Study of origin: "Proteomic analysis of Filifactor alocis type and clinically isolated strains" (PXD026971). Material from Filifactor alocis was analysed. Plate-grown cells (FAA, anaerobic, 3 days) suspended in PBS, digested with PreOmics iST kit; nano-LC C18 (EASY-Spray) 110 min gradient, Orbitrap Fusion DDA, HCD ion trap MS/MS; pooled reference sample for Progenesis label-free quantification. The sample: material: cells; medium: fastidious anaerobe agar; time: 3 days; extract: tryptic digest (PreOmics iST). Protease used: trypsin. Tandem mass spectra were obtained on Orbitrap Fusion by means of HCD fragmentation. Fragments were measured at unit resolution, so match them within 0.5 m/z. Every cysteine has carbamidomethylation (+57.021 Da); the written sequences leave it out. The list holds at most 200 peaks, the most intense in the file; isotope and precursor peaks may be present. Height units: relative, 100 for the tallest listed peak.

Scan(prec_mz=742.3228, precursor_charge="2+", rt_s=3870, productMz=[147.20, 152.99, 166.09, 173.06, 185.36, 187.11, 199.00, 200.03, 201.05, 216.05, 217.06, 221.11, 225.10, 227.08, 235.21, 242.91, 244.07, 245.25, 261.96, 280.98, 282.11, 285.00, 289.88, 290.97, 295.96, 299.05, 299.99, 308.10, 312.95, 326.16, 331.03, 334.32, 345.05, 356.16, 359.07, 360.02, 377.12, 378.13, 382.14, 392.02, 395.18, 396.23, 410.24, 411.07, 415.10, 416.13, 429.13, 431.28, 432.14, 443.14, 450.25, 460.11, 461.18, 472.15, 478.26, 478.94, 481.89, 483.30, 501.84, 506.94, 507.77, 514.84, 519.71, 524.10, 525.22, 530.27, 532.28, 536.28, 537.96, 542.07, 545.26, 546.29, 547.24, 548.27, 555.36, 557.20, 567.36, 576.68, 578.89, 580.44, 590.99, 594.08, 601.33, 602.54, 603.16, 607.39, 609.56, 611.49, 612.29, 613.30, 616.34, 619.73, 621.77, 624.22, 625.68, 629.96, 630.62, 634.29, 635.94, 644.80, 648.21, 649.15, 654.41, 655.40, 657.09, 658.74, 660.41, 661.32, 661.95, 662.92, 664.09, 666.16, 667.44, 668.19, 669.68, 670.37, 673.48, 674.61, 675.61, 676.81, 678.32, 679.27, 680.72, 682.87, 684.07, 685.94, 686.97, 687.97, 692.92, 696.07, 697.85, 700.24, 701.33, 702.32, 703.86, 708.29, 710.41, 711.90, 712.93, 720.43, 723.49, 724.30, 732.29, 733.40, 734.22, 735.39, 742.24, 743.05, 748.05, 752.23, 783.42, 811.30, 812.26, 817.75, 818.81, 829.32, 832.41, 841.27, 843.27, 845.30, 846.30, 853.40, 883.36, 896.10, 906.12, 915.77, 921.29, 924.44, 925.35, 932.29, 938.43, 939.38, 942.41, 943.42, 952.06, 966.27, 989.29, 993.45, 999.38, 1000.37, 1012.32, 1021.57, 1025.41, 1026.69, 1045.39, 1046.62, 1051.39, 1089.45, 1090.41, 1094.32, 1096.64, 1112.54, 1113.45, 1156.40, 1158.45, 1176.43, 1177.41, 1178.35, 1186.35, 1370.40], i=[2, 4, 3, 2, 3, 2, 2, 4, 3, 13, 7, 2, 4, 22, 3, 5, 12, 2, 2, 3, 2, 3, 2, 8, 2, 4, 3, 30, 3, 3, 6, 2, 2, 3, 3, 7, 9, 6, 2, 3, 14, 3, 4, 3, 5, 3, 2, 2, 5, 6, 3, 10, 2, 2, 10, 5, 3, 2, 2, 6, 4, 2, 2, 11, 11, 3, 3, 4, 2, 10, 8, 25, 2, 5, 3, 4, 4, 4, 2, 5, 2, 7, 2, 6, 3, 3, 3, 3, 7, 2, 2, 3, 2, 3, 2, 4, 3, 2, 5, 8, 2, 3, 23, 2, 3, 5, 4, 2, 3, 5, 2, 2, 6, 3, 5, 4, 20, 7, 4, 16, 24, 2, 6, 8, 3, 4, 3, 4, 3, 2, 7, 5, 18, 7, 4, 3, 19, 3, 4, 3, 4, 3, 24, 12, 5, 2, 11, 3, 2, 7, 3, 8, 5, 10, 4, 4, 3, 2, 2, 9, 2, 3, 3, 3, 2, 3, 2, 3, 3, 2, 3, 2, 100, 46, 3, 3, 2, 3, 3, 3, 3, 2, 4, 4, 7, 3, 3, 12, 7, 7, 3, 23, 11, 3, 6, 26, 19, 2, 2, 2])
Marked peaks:
y4: 546.29
y5 +W: 732.29
y6 +L: 845.30
y7 +P: 942.41
y8 +M[Oxidation]: 1089.45
y9 +S: 1176.43
b2 +CM[Oxidation]: 308.10
b3 +S: 395.18
b4 +M[Oxidation]: 542.07
b6 +PL: 752.23
b8 +WR: 1094.32
b10^2 +EE: 676.81
y2-17: 244.07
y7-18: 924.44
b3-18: 377.12
b4-18: 524.10
b3 13C: 396.23
y4 13C: 547.24
y6 13C: 846.30
y7 13C: 943.42
y8 13C: 1090.41
y9 13C: 1177.41
Rank 1: CM[Oxidation]SM[Oxidation]PLWREEI (99%)
Mods: oxidation on M2 and oxidation on M4; Calculated monoisotopic mass: 1482.6305 Da; Precursor mass error: +0.3 ppm; Share of listed intensity explained: 33%; Bonds covered: 8 of 10; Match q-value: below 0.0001; Observed mass: 1482.631 Da